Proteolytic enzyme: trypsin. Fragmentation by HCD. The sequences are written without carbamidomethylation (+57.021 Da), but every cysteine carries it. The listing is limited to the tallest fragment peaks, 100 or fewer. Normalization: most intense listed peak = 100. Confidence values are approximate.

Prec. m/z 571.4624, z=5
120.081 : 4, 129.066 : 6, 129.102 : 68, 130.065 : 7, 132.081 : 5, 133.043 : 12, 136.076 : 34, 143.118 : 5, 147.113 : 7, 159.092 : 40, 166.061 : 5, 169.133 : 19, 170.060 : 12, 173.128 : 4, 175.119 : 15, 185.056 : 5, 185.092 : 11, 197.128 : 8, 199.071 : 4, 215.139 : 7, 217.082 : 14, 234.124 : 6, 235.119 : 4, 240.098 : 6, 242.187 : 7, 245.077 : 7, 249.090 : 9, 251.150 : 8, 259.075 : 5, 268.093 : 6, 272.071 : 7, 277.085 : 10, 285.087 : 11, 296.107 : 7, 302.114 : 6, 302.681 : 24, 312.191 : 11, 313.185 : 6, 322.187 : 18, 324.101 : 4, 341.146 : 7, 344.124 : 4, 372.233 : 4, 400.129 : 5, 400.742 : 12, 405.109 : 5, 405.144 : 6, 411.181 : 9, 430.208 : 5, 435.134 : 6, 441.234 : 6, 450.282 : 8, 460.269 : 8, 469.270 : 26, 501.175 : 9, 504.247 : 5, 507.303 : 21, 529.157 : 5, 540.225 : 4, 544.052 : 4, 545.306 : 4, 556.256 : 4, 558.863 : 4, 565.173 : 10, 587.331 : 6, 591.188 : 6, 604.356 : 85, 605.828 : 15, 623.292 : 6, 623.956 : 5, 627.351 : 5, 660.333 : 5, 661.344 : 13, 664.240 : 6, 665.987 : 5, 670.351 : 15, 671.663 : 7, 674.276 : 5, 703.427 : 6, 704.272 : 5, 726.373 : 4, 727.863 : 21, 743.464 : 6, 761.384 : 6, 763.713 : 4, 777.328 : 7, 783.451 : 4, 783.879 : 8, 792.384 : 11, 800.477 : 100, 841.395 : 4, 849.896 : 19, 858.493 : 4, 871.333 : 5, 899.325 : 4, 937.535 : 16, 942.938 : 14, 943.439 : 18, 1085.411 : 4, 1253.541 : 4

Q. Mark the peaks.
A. y1 = 175.12, y2 = 322.19, y3 = 450.28, y4 = 507.30, y5 = 604.36, y5^2 = 302.68, y6 = 703.43, y7 = 800.48, y7^2 = 400.74, y8 = 937.54, y8^2 = 469.27, y8^3 = 313.19, y10^2 = 605.83, y11^2 = 670.35, y12^2 = 727.86, y13^2 = 792.38, y14^2 = 849.90, y15^2 = 942.94, y16^3 = 671.66, y18^3 = 763.71, b2 = 277.09, b3 = 405.14, b4 = 565.17, y5-NH3 = 587.33, y7-NH3 = 783.45, y11-H2O^2 = 661.34, b2-H2O = 259.08, b3-CH4SO = 341.15, b4-CH4SO = 501.18, b5-CH4SO = 664.24, b6-CH4SO = 777.33, a2 = 249.09, internal-PV-CO = 169.13, internal-PV = 197.13, internal-DE-CO = 217.08, internal-HP = 235.12, internal-LK = 242.19, internal-DE = 245.08, internal-IH = 251.15, internal-CY-CO = 296.11, internal-WD = 302.11, internal-CY = 324.10, internal-DEC = 405.11, internal-CIH = 411.18, internal-KWD = 430.21, internal-ECIH = 540.23, imm F = 120.08, imm C(cam) = 133.04, imm Y = 136.08, imm W = 159.09, y15^2 iso1 = 943.44

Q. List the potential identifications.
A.
* M[Oxidation]EQCYLKWDEDECIHPVPGKFR: firm, 99%

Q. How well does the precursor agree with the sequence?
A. From the calculated m/z, 571.4617, an error of +1.3 ppm follows.

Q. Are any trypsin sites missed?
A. 2; cleavage was missed after K7 and K20.

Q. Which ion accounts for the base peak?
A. It is y7 at m/z 800.477: the last 7 residues (PVPGKFR), charge 1+.

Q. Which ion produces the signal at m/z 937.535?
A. m/z 937.535 is assigned as y8, that is, the last 8 residues (HPVPGKFR), charge 1+.